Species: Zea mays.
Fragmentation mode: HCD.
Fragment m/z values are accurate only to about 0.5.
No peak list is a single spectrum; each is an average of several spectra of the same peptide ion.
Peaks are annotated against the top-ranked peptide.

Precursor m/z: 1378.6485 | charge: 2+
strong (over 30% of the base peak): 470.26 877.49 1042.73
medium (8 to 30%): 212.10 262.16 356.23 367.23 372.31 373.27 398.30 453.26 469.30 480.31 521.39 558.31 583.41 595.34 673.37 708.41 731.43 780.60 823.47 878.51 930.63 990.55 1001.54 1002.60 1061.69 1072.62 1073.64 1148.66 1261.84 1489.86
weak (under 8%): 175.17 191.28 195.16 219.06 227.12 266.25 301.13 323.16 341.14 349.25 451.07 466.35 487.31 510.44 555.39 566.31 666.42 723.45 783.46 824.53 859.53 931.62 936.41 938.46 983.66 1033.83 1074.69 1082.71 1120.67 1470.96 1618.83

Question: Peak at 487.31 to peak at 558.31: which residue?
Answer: The spacing comes out at 71.00. That corresponds to alanine (A), residue mass 71.04.

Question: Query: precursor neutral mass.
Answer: 2755.282 Da, i.e. (m/z − 1.00728) × 2.

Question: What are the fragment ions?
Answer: 262.16: y2+ +DK, 480.31: y4+ +AF, 595.34: y5+ +D, 666.42: y6+ +A, 723.45: y7+ +G, 780.60: y8+ +G, 877.49: y9+ +P, 990.55: y10+ +L, 1061.69: y11+ +A, 1148.66: y12+ +S, 1261.84: y13+ +L, 1489.86: y15+ +LD, 1618.83: y16+ +E, 1042.73: y21++, 301.13: b4+, 372.31: b5+ +A, 487.31: b6+ +D, 558.31: b7+ +A, 673.37: b8+ +D, 938.46: b11+ +PPA, 469.30: b6-H2O+, 470.26: b6-NH3+, 1120.67: b13-H2O+, 878.51: y9+ M+1

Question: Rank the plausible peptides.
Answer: GGADADADPPATVELDLSALPGGADAFDK (confident, 99%)

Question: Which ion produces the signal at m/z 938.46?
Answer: It is b11+ at m/z 938.46: the first 11 residues (GGADADADPPA), charge 1+.

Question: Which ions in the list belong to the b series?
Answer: b4, b5, b6, b7, b8 and b11.

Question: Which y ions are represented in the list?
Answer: y2, y4, y5, y6, y7, y8, y9, y10, y11, y12, y13, y15, y16 and y21.